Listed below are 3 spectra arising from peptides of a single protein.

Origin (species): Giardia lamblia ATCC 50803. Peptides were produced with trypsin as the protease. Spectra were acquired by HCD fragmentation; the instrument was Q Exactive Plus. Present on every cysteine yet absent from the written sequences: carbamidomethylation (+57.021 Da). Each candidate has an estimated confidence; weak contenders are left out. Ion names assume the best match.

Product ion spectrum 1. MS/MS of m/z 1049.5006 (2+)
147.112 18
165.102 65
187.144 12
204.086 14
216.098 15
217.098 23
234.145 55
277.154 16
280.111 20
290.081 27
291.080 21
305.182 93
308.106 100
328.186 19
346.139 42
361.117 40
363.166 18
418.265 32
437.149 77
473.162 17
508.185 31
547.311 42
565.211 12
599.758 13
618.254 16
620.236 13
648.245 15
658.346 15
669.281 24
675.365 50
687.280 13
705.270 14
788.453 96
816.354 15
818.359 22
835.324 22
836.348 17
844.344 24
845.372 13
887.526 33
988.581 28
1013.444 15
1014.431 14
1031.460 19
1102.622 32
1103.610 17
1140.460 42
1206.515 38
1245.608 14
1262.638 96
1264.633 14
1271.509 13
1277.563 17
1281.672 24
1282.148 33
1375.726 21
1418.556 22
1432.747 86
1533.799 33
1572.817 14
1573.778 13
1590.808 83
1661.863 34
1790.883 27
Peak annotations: 147.112 y(1), 234.145 y(2), 305.182 y(3), 418.265 y(4), 547.311 y(5), 675.365 y(6), 788.453 y(7), 887.526 y(8), 988.581 y(9), 1102.622 y(10), 1262.638 y(11), 1375.726 y(12), 1432.747 y(13), 1533.799 y(14), 1590.808 y(15), 1661.863 y(16), 1790.883 y(17), 308.106 b(2), 437.149 b(3), 508.185 b(4), 565.211 b(5), 836.348 b(8), 658.346 y(6)-NH3, 1245.608 y(11)-NH3, 1572.817 y(15)-H2O, 1573.778 y(15)-NH3, 648.245 b(6)-H2O, 705.270 b(7)-H2O, 818.359 b(8)-H2O, 280.111 a(2), 216.098 NT internal, 290.081 CE internal, 361.117 CEA internal
Peptide: FCEAGTGLCNTVLQEIASK
How sure: 0.99
Next best: nothing close

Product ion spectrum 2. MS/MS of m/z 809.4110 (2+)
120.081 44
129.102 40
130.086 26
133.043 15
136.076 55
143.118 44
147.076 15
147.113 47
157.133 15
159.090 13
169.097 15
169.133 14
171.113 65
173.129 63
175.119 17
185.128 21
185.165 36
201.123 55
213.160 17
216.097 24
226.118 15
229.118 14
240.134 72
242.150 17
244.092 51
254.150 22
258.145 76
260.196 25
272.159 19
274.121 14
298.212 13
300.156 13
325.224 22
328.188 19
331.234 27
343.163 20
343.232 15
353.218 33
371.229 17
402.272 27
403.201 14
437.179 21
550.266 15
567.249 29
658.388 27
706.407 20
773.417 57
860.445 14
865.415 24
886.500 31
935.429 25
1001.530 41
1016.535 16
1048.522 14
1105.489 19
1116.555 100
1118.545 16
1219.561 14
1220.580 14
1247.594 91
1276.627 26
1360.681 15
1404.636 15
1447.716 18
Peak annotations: 147.113 y(1), 260.196 y(2), 331.234 y(3), 402.272 y(4), 658.388 y(6), 773.417 y(7), 886.500 y(8), 1001.530 y(9), 1116.555 y(10), 1247.594 y(11), 1360.681 y(12), 1447.716 y(13), 171.113 b(2), 258.145 b(3), 371.229 b(4), 129.102 y(1)-H2O, 130.086 y(1)-NH3, 550.266 y(10)-NH3²⁺, 240.134 b(3)-H2O, 353.218 b(4)-H2O, 143.118 a(2), 343.232 a(4), 157.133 AI-CO internal, 173.129 SL-CO internal, 185.128 AI internal, 201.123 SL internal, 216.097 DQ-CO internal, 229.118 DI internal, 244.092 DQ internal, 254.150 ASL-H2O internal, 272.159 ASL internal, 403.201 ASLM internal
Peptide: VASLMDDIDQQAAIK
How sure: 0.99
Next best: nothing close

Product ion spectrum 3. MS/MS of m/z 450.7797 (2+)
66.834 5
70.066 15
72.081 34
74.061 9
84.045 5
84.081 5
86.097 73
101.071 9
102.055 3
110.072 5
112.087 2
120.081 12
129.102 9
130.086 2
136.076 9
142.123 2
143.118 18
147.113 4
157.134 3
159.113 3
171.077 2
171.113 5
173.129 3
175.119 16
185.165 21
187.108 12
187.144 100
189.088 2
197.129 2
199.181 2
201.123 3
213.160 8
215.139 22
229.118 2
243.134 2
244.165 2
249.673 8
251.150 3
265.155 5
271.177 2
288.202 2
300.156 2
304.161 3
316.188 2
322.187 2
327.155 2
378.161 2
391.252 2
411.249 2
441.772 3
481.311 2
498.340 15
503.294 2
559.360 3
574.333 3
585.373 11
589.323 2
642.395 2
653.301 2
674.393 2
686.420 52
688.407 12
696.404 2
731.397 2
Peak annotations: 175.119 y(1), 288.202 y(2), 498.340 y(4), 249.673 y(4)²⁺, 585.373 y(5), 686.420 y(6), 215.139 b(2), 316.188 b(3), 271.177 y(2)-NH3, 481.311 y(4)-NH3, 391.252 y(7)-H2O²⁺, 197.129 b(2)-H2O, 74.061 a(1), 187.144 a(2), 441.772 prec-H2O²⁺, 171.077 TS-H2O internal, 189.088 TS internal, 70.066 imm. P, 86.097 imm. L/I, 112.087 imm. R-NH3
Peptide: TLTSPLIR
How sure: 0.99
Next best: nothing close

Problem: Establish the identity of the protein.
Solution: Vacuolar protein sorting 35 (GL50803_0023833, E2RU45, Giardia intestinalis).

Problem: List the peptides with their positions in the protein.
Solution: FCEAGTGLCNTVLQEIASK (364-382), TLTSPLIR (472-479), VASLMDDIDQQAAIK (613-627).

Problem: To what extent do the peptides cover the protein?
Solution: 42 of 765 residues (5%).